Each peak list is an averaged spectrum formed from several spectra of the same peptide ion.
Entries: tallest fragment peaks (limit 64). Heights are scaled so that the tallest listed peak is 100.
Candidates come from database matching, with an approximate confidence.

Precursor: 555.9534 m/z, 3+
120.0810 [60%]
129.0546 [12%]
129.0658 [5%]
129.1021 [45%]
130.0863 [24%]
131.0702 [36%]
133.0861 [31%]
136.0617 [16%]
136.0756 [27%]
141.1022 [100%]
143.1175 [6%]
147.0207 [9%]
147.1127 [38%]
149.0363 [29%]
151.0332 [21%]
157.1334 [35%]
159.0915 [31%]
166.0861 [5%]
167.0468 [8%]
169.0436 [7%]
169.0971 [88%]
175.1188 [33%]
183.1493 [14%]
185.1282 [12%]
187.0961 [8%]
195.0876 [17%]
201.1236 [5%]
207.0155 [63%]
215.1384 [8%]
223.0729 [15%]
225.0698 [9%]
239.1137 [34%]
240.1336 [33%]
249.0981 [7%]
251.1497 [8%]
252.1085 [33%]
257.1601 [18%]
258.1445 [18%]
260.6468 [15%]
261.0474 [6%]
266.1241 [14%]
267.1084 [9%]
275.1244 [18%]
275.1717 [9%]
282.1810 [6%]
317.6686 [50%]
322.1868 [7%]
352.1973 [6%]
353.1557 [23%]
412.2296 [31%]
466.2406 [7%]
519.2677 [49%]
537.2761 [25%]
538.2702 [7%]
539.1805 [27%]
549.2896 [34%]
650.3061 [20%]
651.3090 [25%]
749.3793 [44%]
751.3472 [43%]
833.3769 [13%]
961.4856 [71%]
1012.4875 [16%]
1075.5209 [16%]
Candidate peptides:
- APAITHNPLSDHHQK, probability 99%
Modifications: none; Stretches of unproven order: A1-P2, I4-H6, P8-L9, S10-D11
Marked peaks:
mz,ion
129.1021,y1-H2O
130.0863,y1-NH3
141.1022,a2
147.1127,y1
169.0971,b2
240.1336,b3
257.1601,y2-H2O
258.1445,y2-NH3
275.1717,y2
282.1810,int. PAI
352.1973,int. ITH
353.1557,int. THN
412.2296,y3
466.2406,int. ITHN
538.2702,y9(2+)
549.2896,y4
749.3793,y13(2+)
751.3472,y6
961.4856,y8
1075.5209,y9

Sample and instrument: The sample was taken from Escherichia coli. Fragmentation was carried out by HCD.